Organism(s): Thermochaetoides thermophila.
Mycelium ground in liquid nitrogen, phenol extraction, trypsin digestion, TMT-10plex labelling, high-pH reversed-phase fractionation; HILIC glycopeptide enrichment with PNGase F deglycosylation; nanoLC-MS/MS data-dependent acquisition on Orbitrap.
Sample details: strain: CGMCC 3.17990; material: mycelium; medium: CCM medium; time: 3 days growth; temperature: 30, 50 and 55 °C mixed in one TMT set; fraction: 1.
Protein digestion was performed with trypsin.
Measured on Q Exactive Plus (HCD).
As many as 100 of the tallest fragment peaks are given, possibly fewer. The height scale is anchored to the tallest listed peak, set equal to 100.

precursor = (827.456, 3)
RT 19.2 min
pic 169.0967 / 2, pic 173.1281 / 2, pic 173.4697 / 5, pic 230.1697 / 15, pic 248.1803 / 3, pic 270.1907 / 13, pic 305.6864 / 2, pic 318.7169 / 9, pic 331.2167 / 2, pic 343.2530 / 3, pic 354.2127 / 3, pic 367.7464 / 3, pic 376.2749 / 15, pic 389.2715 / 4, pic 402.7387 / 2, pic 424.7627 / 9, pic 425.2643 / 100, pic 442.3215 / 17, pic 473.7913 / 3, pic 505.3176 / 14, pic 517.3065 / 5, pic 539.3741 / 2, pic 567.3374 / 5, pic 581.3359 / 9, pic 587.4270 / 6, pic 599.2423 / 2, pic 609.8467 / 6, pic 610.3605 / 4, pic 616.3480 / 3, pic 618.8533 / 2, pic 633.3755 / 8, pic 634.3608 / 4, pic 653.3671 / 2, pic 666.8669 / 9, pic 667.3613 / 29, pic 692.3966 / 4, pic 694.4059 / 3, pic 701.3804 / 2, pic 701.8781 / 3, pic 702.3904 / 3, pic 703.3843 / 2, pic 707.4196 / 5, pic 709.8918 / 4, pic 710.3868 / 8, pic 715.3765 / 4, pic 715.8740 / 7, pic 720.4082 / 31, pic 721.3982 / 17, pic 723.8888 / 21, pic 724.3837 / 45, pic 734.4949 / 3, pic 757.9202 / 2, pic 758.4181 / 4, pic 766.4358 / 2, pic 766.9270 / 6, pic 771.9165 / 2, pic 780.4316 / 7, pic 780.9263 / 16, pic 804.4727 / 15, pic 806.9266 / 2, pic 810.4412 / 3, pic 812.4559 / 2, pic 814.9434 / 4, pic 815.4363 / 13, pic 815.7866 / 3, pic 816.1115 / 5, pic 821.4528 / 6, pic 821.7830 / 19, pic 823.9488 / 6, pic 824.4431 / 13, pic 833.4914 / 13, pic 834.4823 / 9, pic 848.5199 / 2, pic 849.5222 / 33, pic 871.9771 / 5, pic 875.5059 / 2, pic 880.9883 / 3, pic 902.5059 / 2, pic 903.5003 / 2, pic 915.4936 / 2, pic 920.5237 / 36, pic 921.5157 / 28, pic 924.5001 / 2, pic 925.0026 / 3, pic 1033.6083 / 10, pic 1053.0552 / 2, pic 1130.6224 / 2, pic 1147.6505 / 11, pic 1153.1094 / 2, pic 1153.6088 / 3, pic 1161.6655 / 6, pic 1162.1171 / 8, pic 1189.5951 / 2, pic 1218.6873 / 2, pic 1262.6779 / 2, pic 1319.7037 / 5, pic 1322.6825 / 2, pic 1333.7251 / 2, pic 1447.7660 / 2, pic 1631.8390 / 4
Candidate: [TMT6plex]-K[TMT6plex]FDPSQGN[Deamidated]NISLSQEK[TMT6plex] [90%]
Elemental formula: C100[13C]12H181N24[15N]3O35
Backbone bonds with an ion: 15 of 15
Protein: Putative GTP-binding protein (CTHT_0004810, G0RXZ2)
Residues: 200-215
Species: Chaetomium thermophilum
Fragment matches: b3(2+) 425.2643, b9(2+) 724.3837, y6 920.5237, b3 849.5222, y4 720.4082, b8(2+) 667.3613, parent-NH3(3+) 821.7830, b10(2+) 780.9263, y1 376.2749, intact tag 230.1697, y2 505.3176, y5 833.4914, b11(2+) 824.4431, b11-H2O(2+) 815.4363, y8 1147.6505, b5 1033.6083, b6(2+) 581.3359, y3 633.3755, b9-NH3(2+) 715.8740, b7(2+) 609.8467, b6 1161.6655, parent-H2O(3+) 821.4528, b1 587.4270, y10 1319.7037, b5(2+) 517.3065, b12-H2O(2+) 871.9771, b9-H2O(2+) 715.3765, y13 1631.8390, y3-NH3 616.3480, b12(2+) 880.9883, b13(2+)+i 925.0026, b2 734.4949, b4(2+) 473.7913, int(PSQGN[Deamidated]N) 599.2423, y4-NH3 703.3843, y9 1262.6779, b9 1447.7660, b10-H2O(2+) 771.9165, b13-H2O(2+) 915.4936, b7 1218.6873, b8 1333.7251, y6-NH3 903.5003, y6-H2O 902.5059, y8-NH3 1130.6224, b13(2+) 924.5001, b15(2+) 1053.0552